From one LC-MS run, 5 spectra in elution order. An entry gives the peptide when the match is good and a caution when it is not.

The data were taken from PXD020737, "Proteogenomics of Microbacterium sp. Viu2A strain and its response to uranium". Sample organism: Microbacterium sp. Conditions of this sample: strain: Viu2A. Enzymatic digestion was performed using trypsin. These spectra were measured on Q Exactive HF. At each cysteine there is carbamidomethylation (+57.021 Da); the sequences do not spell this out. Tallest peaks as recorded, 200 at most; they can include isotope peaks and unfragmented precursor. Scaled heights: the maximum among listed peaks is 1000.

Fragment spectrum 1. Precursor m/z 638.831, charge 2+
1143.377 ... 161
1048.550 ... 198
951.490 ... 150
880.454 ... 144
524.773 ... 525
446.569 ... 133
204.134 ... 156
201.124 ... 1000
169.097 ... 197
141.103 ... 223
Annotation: internal-PA-CO 141.10; internal-PA 169.10; a2 201.12; y2 204.13; y10^2+ 524.77; y8 880.45; y9 951.49; y10 1048.55
Candidate: DIPAADKQAYGK, probability 0.90
Modified residues: none | Bonds covered: 4 of 11

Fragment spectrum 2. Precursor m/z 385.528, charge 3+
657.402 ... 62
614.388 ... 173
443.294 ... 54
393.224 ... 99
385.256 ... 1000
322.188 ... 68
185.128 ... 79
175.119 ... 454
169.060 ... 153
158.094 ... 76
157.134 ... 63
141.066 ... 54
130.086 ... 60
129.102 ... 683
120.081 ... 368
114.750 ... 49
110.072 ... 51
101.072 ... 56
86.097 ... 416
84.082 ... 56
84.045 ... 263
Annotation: imm(E-H2O) 84.05; a1 101.07; imm(F) 120.08; a2 158.09; b2-NH3 169.06; y1 175.12; y2 322.19; y3 393.22
Candidate: QGGFRSEAFR, probability 0.80

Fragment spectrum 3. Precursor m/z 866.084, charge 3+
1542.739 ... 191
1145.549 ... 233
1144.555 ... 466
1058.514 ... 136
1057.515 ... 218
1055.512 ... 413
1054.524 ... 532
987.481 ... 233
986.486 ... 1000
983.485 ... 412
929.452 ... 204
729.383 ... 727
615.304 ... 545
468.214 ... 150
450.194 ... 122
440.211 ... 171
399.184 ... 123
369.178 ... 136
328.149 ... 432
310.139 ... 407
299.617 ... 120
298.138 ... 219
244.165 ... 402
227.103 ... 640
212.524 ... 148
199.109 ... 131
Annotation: none made
Candidate: not identified

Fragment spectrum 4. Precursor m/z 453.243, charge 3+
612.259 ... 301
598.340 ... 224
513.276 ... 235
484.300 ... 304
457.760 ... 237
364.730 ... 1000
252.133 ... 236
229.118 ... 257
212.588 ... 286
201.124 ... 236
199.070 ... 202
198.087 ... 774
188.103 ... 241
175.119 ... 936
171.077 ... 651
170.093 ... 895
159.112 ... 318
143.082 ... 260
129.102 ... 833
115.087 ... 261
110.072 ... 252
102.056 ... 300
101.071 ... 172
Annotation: none made
Candidate: unknown

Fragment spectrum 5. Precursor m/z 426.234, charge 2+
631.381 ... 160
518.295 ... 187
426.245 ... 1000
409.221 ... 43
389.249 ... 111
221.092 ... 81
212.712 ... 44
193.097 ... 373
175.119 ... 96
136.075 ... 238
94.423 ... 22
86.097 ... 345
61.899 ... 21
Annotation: imm(L/I) 86.10; imm(Y) 136.08; y1 175.12; a2 193.10; b2 221.09; y3 389.25; y4 518.30; y5 631.38
Candidate: GYIETLR, probability 0.90
Modified residues: none | Bonds covered: 4 of 6